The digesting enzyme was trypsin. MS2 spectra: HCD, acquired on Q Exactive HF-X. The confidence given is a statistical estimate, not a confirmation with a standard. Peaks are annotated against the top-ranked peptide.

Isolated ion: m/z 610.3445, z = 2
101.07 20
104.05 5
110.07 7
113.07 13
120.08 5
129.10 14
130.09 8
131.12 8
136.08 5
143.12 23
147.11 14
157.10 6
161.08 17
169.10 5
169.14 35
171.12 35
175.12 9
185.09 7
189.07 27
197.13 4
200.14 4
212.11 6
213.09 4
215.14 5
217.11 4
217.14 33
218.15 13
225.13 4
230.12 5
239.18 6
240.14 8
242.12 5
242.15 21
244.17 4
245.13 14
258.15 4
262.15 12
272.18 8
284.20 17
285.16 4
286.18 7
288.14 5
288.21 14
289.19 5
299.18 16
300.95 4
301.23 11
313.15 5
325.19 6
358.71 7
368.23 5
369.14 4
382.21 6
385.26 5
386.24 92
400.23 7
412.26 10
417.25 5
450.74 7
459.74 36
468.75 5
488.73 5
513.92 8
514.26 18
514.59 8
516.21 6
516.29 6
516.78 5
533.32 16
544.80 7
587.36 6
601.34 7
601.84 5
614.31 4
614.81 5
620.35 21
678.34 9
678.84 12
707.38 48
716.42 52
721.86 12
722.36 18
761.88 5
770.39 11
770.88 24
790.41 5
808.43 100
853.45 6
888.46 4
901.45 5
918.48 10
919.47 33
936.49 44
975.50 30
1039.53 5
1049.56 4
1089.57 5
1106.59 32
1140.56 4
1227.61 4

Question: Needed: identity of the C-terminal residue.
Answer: Lysine, written K.

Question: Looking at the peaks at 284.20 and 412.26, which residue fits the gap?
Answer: A difference of 128.06 is observed; it matches glutamine (Q), residue mass 128.06.

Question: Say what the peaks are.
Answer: 808.43 y8 | 386.24 y4 | 707.38 y7 | 936.49 y9 | 459.74 y9-H2O(2+) | 171.12 b2 | 919.47 y9-NH3 | 1106.59 y11 | 143.12 a2 | 242.15 IQ internal | 620.35 y6 | 101.07 imm. Q | 284.20 b3 | 533.32 y5 | 299.18 GIQ internal | 129.10 y1-H2O | 147.11 y1 | 218.15 y2 | 918.48 y9-H2O | 412.26 b4 | 130.09 y1-NH3 | 240.14 PAA internal | 601.34 precursor-H2O(2+) | 544.80 y11-H2O(2+) | 212.11 QT-H2O internal | 516.29 y5-NH3 | 289.19 y3 | 790.41 y8-H2O | 516.78 y10-NH3(2+) | 468.75 y9(2+) | 1089.57 y11-NH3 | 120.08 imm. F | 601.84 precursor-NH3(2+) | 169.10 PA internal | 368.23 y4-H2O | 230.12 QT internal | 200.14 y2-H2O | 1049.56 y10

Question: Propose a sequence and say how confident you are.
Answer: IGIQTSSFPAAK
Assignment confidence: near certain